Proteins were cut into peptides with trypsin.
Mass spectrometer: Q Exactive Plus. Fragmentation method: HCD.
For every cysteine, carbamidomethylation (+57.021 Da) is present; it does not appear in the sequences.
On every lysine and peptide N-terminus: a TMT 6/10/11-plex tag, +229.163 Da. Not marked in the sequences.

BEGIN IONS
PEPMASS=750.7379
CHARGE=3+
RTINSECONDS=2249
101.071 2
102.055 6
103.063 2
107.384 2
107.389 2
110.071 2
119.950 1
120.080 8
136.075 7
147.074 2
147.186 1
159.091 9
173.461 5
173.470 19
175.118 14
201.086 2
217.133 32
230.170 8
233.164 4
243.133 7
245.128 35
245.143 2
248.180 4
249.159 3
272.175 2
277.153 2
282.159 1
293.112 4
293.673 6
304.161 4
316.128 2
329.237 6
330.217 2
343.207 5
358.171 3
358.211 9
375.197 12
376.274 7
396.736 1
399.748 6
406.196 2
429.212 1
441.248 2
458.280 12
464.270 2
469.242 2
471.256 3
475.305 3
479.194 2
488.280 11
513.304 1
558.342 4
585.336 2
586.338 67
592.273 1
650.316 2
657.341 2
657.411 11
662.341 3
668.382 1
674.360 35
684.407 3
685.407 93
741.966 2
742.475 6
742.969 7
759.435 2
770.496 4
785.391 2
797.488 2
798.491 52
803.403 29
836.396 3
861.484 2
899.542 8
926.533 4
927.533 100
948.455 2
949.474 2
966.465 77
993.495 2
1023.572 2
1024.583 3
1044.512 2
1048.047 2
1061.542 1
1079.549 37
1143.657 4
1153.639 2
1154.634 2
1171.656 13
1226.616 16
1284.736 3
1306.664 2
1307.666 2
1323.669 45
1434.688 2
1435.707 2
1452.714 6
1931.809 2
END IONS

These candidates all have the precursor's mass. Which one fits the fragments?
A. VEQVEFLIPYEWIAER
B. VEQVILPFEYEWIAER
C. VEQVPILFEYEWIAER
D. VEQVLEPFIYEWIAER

Candidate D, VEQVLEPFIYEWIAER. Matched b and y ions stand at 12 for A, 14 for B, 12 for C and 21 for D.

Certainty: 99%
Peak assignments: 175.118 [y1], 304.161 [y2], 375.197 [y3], 488.280 [y4], 674.360 [y5], 803.403 [y6], 966.465 [y7], 1079.549 [y8], 1226.616 [y9], 1323.669 [y10], 662.341 [y10++], 1452.714 [y11], 329.237 [b1], 458.280 [b2], 586.338 [b3], 685.407 [b4], 798.491 [b5], 927.533 [b6], 1024.583 [b7], 1171.656 [b8], 1284.736 [b9], 358.171 [y3-NH3], 471.256 [y4-NH3], 785.391 [y6-H2O], 948.455 [y7-H2O], 1061.542 [y8-H2O], 668.382 [b4-NH3], 1153.639 [b8-H2O], 1154.634 [b8-NH3], 558.342 [a3], 657.411 [a4], 770.496 [a5], 899.542 [a6], 1143.657 [a8], 201.086 [internal-AE], 217.133 [internal-PF-CO], 243.133 [internal-LE], 245.128 [internal-PF], 249.159 [internal-IY-CO], 277.153 [internal-IY], 293.112 [internal-YE], 316.128 [internal-EW], 358.211 [internal-PFI], 406.196 [internal-IYE], 429.212 [internal-EWI], 479.194 [internal-YEW], 592.273 [internal-IYEW], 650.316 [internal-PFIYE], 836.396 [internal-PFIYEW], 101.071 [imm. Q], 102.055 [imm. E], 120.080 [imm. F], 136.075 [imm. Y], 159.091 [imm. W], 230.170 [cleaved tag]